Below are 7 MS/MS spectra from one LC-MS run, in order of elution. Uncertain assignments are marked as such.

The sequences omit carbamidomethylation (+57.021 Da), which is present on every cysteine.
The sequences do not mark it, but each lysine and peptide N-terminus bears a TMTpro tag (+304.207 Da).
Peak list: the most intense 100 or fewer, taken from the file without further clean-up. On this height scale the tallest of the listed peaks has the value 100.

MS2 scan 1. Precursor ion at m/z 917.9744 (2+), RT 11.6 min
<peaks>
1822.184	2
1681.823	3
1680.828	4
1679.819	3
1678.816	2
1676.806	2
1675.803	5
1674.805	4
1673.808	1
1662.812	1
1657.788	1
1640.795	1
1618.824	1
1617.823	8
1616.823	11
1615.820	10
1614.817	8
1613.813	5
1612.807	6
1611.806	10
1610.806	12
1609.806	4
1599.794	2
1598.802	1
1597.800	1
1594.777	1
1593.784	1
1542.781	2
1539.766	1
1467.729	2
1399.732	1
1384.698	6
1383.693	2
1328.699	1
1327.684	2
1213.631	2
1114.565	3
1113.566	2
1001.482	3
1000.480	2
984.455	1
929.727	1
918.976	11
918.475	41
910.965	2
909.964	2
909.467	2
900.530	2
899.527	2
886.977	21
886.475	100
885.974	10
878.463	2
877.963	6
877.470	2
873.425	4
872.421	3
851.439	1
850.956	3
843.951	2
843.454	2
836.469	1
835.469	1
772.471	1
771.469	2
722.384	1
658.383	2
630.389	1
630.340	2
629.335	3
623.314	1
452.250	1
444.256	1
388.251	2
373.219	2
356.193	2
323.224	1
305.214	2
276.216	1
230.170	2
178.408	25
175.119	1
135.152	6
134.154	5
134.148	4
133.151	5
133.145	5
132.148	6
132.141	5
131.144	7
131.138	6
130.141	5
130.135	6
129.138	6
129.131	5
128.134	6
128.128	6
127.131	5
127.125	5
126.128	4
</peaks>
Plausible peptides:
* M(ox)GNVLQGGEGQAPTR, probability 90%
PTMs: oxidation on M1; Monoisotopic mass: 1833.9328 Da; From protein: Acetyl-CoA acetyltransferase, mitochondrial (ACAT1, P24752); Position in protein: 91-105; Measured neutral mass: 1833.934 Da; Order taken from the database: G2-N3, G7-E9, G10-Q11, P13-T14
Labelled peaks:
m/z 885.974: p-CH4SO^2
m/z 131.144: tag reporter
m/z 128.128: tag reporter
m/z 132.148: tag reporter
m/z 130.135: tag reporter
m/z 135.152: tag reporter
m/z 128.134: tag reporter
m/z 129.138: tag reporter
m/z 131.138: tag reporter
m/z 133.151: tag reporter
m/z 129.131: tag reporter
m/z 127.131: tag reporter
m/z 130.141: tag reporter
m/z 133.145: tag reporter
m/z 132.141: tag reporter
m/z 134.154: tag reporter
m/z 127.125: tag reporter
m/z 134.148: tag reporter
m/z 126.128: tag reporter
m/z 629.335: y6
m/z 872.421: y9
m/z 373.219: y3
m/z 356.193: y3-NH3
m/z 1113.566: y11
m/z 1000.480: y10
m/z 1383.693: y14
m/z 658.383: b4-CH4SO
m/z 909.467: p-NH3^2
m/z 305.214: whole tag
m/z 899.527: b6-CH4SO
m/z 909.964: p-NH3^2 isotope
m/z 771.469: b5-CH4SO
m/z 1327.684: b11-CH4SO
m/z 900.530: b6-CH4SO isotope
m/z 630.340: y6 isotope
m/z 452.250: b1
m/z 444.256: y4
m/z 175.119: y1
m/z 772.471: b5-CH4SO isotope
m/z 835.469: b5
m/z 1328.699: b11-CH4SO isotope
m/z 623.314: b3
m/z 722.384: b4
m/z 836.469: b5 isotope

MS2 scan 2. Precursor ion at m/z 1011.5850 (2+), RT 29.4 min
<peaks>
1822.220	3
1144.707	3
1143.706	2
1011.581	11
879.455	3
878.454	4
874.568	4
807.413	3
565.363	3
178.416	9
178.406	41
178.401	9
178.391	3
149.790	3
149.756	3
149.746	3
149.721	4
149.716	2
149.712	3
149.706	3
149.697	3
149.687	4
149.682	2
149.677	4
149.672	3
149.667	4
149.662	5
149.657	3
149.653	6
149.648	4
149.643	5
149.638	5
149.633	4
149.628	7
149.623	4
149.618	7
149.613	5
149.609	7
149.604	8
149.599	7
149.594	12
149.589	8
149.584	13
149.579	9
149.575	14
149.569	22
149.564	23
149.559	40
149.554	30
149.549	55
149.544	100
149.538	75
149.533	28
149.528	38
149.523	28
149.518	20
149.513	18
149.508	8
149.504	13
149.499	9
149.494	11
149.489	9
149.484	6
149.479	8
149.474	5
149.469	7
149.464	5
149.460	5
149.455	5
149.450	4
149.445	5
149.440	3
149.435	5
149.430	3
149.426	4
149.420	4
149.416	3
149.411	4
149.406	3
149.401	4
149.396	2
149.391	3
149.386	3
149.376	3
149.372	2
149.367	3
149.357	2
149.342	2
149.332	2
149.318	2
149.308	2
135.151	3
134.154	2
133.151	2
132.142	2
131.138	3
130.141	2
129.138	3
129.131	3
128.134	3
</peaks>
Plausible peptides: not identified
Measured neutral mass: 2021.155 Da

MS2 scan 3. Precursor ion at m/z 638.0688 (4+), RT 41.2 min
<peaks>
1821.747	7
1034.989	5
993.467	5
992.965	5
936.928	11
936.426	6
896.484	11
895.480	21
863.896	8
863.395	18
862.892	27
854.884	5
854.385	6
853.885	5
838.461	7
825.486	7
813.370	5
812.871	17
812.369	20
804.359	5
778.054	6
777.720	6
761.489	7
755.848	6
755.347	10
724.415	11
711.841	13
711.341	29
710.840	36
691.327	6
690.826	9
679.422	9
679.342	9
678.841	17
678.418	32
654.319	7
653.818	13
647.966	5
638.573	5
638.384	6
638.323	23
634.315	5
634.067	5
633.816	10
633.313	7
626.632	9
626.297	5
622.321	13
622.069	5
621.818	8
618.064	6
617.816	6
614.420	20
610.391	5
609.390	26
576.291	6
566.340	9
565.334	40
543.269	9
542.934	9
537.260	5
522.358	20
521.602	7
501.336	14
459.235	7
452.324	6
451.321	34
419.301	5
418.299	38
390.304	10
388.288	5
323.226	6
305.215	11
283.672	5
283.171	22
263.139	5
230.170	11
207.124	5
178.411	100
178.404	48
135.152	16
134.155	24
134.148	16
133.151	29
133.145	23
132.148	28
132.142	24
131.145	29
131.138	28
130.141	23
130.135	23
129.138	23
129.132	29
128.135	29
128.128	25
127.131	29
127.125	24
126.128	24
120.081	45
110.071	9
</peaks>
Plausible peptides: no confident match
Measured neutral mass: 2548.246 Da

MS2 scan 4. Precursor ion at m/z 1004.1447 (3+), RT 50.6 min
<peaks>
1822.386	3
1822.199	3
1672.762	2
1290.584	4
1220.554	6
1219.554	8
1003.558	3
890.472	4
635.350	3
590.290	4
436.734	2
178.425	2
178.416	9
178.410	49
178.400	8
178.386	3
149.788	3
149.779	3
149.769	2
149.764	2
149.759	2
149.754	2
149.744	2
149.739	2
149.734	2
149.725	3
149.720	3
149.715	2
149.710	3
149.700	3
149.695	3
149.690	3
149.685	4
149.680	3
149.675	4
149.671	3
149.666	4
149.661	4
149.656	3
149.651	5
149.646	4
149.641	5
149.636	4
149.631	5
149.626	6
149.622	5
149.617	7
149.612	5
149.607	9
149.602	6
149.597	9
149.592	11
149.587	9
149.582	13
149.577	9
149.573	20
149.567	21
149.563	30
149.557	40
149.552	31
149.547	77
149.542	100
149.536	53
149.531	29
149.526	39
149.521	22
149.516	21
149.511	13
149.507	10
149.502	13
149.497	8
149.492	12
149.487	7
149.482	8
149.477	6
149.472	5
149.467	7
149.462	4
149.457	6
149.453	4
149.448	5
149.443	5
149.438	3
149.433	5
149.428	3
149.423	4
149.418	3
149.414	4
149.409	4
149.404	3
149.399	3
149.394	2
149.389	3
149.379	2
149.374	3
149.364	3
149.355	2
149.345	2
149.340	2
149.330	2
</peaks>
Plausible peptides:
* AAMGPSALGQSGPGSM(ox)APWCSVSSGPSR, probability 45%
* AAMGPSALGQSGP(ox)GSMAPWCSVSSGPSR, probability 5%
* something unlisted, probability 50%
The peaks do not settle the modification site.
Measured neutral mass: 3009.412 Da
Labelled peaks under the best match:
m/z 1219.554: y11
m/z 1220.554: y11 isotope
m/z 590.290: y6
m/z 1290.584: y12
m/z 890.472: b7
m/z 635.350: b4

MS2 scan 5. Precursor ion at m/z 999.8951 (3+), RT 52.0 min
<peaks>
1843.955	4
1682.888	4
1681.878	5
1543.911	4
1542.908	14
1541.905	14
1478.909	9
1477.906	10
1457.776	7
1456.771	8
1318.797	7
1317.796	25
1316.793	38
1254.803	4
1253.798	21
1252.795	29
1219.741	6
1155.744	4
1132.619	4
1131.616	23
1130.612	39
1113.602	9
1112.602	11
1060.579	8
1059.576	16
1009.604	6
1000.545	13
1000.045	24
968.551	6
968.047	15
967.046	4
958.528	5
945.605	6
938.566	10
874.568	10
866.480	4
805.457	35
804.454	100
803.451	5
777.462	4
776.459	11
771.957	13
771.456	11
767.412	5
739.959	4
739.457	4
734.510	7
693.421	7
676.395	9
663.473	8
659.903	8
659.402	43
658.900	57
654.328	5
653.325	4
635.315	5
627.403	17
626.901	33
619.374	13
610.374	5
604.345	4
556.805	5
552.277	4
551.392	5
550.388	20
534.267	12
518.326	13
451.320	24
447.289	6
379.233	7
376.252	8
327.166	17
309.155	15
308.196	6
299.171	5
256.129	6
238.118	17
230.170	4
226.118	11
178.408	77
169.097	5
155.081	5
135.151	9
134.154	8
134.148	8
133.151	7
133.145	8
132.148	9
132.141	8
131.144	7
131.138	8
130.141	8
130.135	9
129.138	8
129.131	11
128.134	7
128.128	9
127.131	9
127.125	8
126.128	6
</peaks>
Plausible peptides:
* AAATGQPGTAPAGTPGAPPLAGM(ox)AIVK, probability 99%
PTMs: oxidation on M23; Monoisotopic mass: 2996.6614 Da; From protein: Transcription intermediary factor 1-beta (TRIM28, Q13263); Position in protein: 528-554; Measured neutral mass: 2996.663 Da; Order taken from the database: P7-G8, P11-T14, P15-A17, P19-L20, G22-M23
Labelled peaks:
m/z 804.454: b6
m/z 658.900: y10^2
m/z 659.402: y10^2 isotope
m/z 1130.612: b10
m/z 1316.793: y10
m/z 805.457: b6 isotope
m/z 626.901: y10-CH4SO^2
m/z 1252.795: y10-CH4SO
m/z 1317.796: y10 isotope
m/z 451.320: y1
m/z 1131.616: b10 isotope
m/z 1253.798: y10-CH4SO isotope
m/z 550.388: y2
m/z 238.118: int PGT-H2O
m/z 627.403: y10-CH4SO^2 isotope
m/z 327.166: int PGTA
m/z 1059.576: b9
m/z 1542.908: y13 isotope
m/z 1541.905: y13
m/z 619.374: b4
m/z 518.326: b3
m/z 771.957: y13^2 isotope
m/z 1112.602: b10-H2O
m/z 771.456: y13^2
m/z 226.118: int QP
m/z 776.459: a6
m/z 129.131: tag reporter
m/z 874.568: y6-CH4SO
m/z 1477.906: y13-CH4SO
m/z 938.566: y6
m/z 1478.909: y13-CH4SO isotope
m/z 135.151: tag reporter
m/z 676.395: b5
m/z 127.131: tag reporter
m/z 1113.602: b10-H2O isotope
m/z 130.135: tag reporter
m/z 132.148: tag reporter
m/z 128.128: tag reporter
m/z 134.154: tag reporter
m/z 134.148: tag reporter
m/z 132.141: tag reporter
m/z 129.138: tag reporter
m/z 131.138: tag reporter
m/z 1060.579: b9 isotope
m/z 130.141: tag reporter
m/z 659.903: y10^2 2nd isotope
m/z 376.252: b1
m/z 127.125: tag reporter
m/z 663.473: y3
m/z 1456.771: b14
m/z 133.145: tag reporter
m/z 1457.776: b14 isotope
m/z 131.144: tag reporter
m/z 734.510: y4
m/z 128.134: tag reporter
m/z 133.151: tag reporter
m/z 379.233: int APPL
m/z 1318.797: y10 2nd isotope
m/z 1219.741: y9
m/z 1009.604: y7
m/z 447.289: b2
m/z 256.129: int PGT
m/z 126.128: tag reporter
m/z 945.605: y7-CH4SO
m/z 308.196: int PPL
m/z 155.081: int PG
m/z 551.392: y2 isotope
m/z 1681.878: b17
m/z 958.528: b8
m/z 610.374: y9^2
m/z 169.097: int AP
m/z 1155.744: y9-CH4SO
m/z 777.462: a6 isotope
m/z 1682.888: b17 isotope
m/z 739.959: y13-CH4SO^2 isotope
m/z 1132.619: b10 2nd isotope
m/z 1254.803: y10-CH4SO 2nd isotope
m/z 739.457: y13-CH4SO^2
m/z 1543.911: y13 2nd isotope

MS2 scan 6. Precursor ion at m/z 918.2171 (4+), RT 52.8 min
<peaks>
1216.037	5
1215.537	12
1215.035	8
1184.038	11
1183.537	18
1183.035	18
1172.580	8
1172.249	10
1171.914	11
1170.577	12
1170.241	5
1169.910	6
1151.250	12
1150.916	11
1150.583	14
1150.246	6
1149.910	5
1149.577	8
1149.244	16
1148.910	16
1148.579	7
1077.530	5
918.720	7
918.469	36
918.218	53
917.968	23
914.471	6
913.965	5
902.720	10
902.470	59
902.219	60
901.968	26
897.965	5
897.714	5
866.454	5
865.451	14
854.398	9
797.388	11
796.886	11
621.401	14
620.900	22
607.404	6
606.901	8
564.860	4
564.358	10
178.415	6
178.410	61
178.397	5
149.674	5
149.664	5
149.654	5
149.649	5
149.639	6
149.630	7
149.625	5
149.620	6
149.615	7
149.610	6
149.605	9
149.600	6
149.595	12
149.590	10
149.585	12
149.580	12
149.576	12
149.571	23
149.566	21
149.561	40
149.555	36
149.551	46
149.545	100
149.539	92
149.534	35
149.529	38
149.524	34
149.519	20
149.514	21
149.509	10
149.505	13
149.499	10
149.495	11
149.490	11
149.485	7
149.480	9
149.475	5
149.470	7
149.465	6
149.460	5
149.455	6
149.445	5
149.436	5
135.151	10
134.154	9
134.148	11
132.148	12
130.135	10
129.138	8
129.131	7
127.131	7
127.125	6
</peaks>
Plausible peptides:
* LYKNIPQM(ox)SFDDTEREPDQTFSLNR via the M+1 peak, probability 75%
* something unlisted, probability 25%
Measured neutral mass: 3668.839 Da (M+1 peak)
Labelled peaks:
m/z 902.219: p-CH4SO^4 isotope
m/z 902.470: p-CH4SO^4 2nd isotope
m/z 918.218: p^4 isotope
m/z 918.469: p^4 2nd isotope
m/z 901.968: p-CH4SO^4
m/z 917.968: p^4
m/z 620.900: b5^2
m/z 1183.035: y20-CH4SO^2
m/z 1183.537: y20-CH4SO^2 isotope
m/z 621.401: b5^2 isotope
m/z 865.451: y7
m/z 132.148: tag reporter
m/z 1215.537: y20^2 isotope
m/z 134.148: tag reporter
m/z 796.886: y13^2
m/z 797.388: y13^2 isotope
m/z 1184.038: y20-CH4SO^2 2nd isotope
m/z 135.151: tag reporter
m/z 564.358: b4^2
m/z 902.720: p-CH4SO^4 3rd isotope
m/z 130.135: tag reporter
m/z 854.398: y14^2
m/z 134.154: tag reporter
m/z 129.138: tag reporter
m/z 1215.035: y20^2
m/z 127.131: tag reporter
m/z 129.131: tag reporter
m/z 918.720: p^4 3rd isotope
m/z 127.125: tag reporter
m/z 1216.037: y20^2 2nd isotope
m/z 1077.530: y9
m/z 866.454: y7 isotope
m/z 564.860: b4^2 isotope

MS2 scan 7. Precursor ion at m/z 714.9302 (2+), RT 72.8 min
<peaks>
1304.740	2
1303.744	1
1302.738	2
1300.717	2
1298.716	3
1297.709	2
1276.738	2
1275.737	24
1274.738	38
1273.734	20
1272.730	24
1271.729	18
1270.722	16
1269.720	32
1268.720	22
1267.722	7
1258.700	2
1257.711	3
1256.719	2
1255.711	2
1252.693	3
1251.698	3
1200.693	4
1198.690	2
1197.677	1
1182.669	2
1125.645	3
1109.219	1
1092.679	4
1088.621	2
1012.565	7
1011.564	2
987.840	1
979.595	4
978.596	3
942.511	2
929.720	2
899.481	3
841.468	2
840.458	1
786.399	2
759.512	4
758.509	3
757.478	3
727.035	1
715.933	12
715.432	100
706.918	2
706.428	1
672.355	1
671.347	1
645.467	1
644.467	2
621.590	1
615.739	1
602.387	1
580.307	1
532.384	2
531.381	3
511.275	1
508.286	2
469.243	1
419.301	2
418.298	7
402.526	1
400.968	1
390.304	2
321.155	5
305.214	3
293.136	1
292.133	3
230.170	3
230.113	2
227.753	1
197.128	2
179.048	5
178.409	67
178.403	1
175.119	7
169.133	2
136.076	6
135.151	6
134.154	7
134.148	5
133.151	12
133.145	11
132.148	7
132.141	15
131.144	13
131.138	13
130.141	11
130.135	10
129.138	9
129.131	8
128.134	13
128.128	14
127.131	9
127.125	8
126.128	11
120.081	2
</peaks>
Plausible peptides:
* LLLNYGLYR, probability 85%
* something unlisted, probability 15%
PTMs: only the fixed ones; Monoisotopic mass: 1427.8461 Da; Measured neutral mass: 1427.846 Da; Order taken from the database: L7-Y8
Labelled peaks:
m/z 132.141: tag reporter
m/z 128.128: tag reporter
m/z 131.138: tag reporter
m/z 128.134: tag reporter
m/z 131.144: tag reporter
m/z 133.151: tag reporter
m/z 126.128: tag reporter
m/z 130.141: tag reporter
m/z 133.145: tag reporter
m/z 130.135: tag reporter
m/z 127.131: tag reporter
m/z 129.138: tag reporter
m/z 129.131: tag reporter
m/z 127.125: tag reporter
m/z 132.148: tag reporter
m/z 175.119: y1
m/z 418.298: b1
m/z 134.154: tag reporter
m/z 136.076: imm. Y
m/z 135.151: tag reporter
m/z 134.148: tag reporter
m/z 321.155: y2-NH3
m/z 305.214: whole tag
m/z 978.596: b6
m/z 531.381: b2
m/z 758.509: b4
m/z 644.467: b3
m/z 1011.564: y8
m/z 390.304: a1
m/z 508.286: y4
m/z 419.301: b1 isotope
m/z 532.384: b2 isotope
m/z 645.467: b3 isotope
m/z 671.347: y5

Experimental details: Organism of origin: Homo sapiens. Conditions of this sample: strain: HCT116; material: cell lysate; extract: soluble fraction after 48-58 °C heat gradient; multiplexed treatments: water control, O-acetyl-ADP-ribose, ADP-ribose, nicotinamide, NAD, AMP (1 mM each). The digestion used trypsin. MS2 spectra: HCD, acquired on Orbitrap Fusion Lumos.